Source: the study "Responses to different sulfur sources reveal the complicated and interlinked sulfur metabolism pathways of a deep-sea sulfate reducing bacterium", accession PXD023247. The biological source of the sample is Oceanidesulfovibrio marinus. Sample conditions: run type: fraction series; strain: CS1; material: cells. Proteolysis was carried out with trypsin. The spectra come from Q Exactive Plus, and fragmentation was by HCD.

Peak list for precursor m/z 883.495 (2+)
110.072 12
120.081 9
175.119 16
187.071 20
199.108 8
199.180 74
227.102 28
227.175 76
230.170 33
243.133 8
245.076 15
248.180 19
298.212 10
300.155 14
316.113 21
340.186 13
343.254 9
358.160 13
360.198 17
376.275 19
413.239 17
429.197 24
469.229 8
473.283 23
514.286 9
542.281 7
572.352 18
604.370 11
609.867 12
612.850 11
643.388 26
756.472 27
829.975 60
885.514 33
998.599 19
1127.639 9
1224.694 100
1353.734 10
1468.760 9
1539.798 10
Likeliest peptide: LLADEPEIELAVINAR, probability 0.90
Modifications: none
Molecular formula: C78H132N20O26
Cleavages seen: 13 of 15
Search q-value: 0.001
Protein: Glyceraldehyde-3-phosphate dehydrogenase (gap, A0A6P1ZHM0)
Protein's organism: Oceanidesulfovibrio marinus
Precursor neutral mass: 1764.975 Da
Residues the ladder does not order: N14-A15
Annotated peaks:
110.072 12 ?
120.081 9 ?
175.119 16 y1+
187.071 20 int. AD
199.108 8 int. EP-CO
199.180 74 a2+
227.102 28 int. EP
227.175 76 b2+
230.170 33 ?
243.133 8 int. EI
245.076 15 int. DE
248.180 19 ?
298.212 10 b3+
300.155 14 int. LAD
316.113 21 int. ADE
340.186 13 int. PEI
343.254 9 ?
358.160 13 ?
360.198 17 y3+
376.275 19 ?
413.239 17 b4+
429.197 24 int. LADE
469.229 8 int. EPEI
473.283 23 y4+
514.286 9 a5+
542.281 7 b5+
572.352 18 y5+
604.370 11 ?
609.867 12 ?
612.850 11 y11++
643.388 26 y6+
756.472 27 y7+
829.975 60 ?
885.514 33 y8+
998.599 19 y9+
1127.639 9 y10+
1224.694 100 y11+
1353.734 10 y12+
1468.760 9 y13+
1539.798 10 y14+